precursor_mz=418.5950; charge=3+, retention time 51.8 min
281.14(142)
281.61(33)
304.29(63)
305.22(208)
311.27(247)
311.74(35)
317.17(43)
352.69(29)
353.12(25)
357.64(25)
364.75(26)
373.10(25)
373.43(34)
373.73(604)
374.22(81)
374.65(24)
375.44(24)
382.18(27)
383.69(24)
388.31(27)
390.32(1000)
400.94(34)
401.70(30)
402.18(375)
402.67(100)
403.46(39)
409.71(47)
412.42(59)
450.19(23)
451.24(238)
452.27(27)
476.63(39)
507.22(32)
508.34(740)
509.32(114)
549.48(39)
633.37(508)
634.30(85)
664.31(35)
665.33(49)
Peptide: (tmtpro)-AADALGK(tmtpro) [45%]; (tmtpro)-AGAELGK(tmtpro) [15%]; another sequence or form [40%]
Marked peaks under the best match:
y3^2: 311.27
b5^2: 373.73
b6^2: 402.18
y1: 451.24
y1 isotope: 452.27
y2: 508.34
y2 isotope: 509.32
b4: 633.37
b4 isotope: 634.30

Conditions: Taxon: Streptomyces formicae. Sample details: material: whole-cell biomass; medium: SFM agar; time: 5 days growth. Proteolysis was carried out with trypsin. Setup: Orbitrap Eclipse, CID. The fragment scans are low resolution (about ±0.5 m/z).